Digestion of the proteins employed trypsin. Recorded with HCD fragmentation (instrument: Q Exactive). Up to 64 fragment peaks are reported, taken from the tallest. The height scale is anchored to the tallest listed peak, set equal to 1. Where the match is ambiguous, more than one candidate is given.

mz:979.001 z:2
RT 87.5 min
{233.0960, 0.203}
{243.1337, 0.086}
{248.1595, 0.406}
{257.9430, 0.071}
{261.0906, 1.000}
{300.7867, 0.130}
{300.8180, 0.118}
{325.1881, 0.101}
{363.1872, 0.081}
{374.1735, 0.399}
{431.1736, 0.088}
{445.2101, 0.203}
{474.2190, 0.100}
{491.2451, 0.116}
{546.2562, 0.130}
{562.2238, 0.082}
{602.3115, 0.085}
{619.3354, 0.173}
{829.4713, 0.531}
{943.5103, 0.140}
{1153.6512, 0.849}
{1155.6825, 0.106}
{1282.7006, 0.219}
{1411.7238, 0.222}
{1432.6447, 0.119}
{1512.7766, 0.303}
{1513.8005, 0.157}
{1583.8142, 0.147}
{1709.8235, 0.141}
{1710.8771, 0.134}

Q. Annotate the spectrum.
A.
- a(2), 233.0960
- EI internal, 243.1337
- y(2), 248.1595
- b(2), 261.0906
- PLN internal, 325.1881
- y(3), 363.1872
- b(3), 374.1735
- ATEE internal, 431.1736
- b(4), 445.2101
- y(4)-NH3, 474.2190
- y(4), 491.2451
- b(5), 546.2562
- y(5)-NH3, 602.3115
- y(5), 619.3354
- y(7), 829.4713
- y(8), 943.5103
- y(10), 1153.6512
- y(11), 1282.7006
- y(12), 1411.7238
- y(13), 1512.7766
- y(14), 1583.8142
- b(15), 1709.8235

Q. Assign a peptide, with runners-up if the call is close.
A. MEIATEEPLNPIKQDTK
Match confidence: very strong

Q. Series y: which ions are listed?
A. y2, y3, y4, y5, y7, y8, y10, y11, y12, y13 and y14.

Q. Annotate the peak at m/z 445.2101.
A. Peak at m/z 445.2101, assigned b(4): the first 4 residues (MEIA), charge 1+.

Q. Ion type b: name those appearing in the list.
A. b2, b3, b4, b5 and b15.